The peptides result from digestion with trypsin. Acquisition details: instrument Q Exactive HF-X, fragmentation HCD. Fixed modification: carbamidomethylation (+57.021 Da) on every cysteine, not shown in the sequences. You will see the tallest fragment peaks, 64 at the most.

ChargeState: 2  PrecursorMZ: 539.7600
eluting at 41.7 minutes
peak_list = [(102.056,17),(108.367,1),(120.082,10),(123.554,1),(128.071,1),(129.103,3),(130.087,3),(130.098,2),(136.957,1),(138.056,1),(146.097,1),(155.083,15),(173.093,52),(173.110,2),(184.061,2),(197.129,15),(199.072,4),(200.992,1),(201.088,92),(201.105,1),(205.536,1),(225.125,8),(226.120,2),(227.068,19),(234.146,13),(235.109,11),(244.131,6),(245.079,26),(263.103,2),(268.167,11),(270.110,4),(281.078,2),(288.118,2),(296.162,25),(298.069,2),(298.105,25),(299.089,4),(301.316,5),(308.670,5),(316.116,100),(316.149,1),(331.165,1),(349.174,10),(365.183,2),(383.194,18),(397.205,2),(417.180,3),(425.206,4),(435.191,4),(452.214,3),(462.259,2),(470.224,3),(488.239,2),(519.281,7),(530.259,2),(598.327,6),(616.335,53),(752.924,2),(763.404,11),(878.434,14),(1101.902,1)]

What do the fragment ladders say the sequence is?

Precursor record: m/z 539.7600 | charge 2+ | neutral mass 1077.505 Da.

y ladder as read from the C-terminus, with water plus a proton (19.018) as the base:
y2 234.146: +215.128 = possibly K + S
y3 349.174: +115.028 = D
y4 462.259: +113.085 = L/I
y5 519.281: +57.022 = G
y6 616.335: +97.054 = P
y7 763.404: +147.069 = F
y8 878.434: +115.030 = D
Last y -> MH+ (whole peptide): 200.08 = possibly A + E

Start at 1.007 (a proton) and follow the b series from the N-terminus:
b2 201.088: +200.081 = possibly A + E
b3 316.116: +115.028 = D

These singly charged ions give only part of the sequence: {200.081}DFPGLD{215.128}. Read L as L or I.

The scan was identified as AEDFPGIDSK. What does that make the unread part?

- AE: calculated 200.080, observed 200.081
- SK: calculated 215.127, observed 215.128
Whole peptide: calculated 1077.498 Da, measured 1077.505.

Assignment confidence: 99%
Assigned peaks:
b3 316.116
b2 201.088
y6 616.335
a2 173.093
internal ED 245.079
b3-H2O 298.105
internal ED-H2O 227.068
internal PGID 383.194
Imm-E 102.056
internal PG 155.083
y8 878.434
y2 234.146
internal DF-CO 235.109
internal PGI 268.167
y7 763.404
y3 349.174
Imm-F 120.082
y5 519.281
y6-H2O 598.327
y6(2+) 308.670
internal PGIDS 470.224
internal DFPG 417.180
y1-H2O 129.103
y1-NH3 130.087
internal DF 263.103
a3 288.118
y4 462.259
y3-H2O 331.165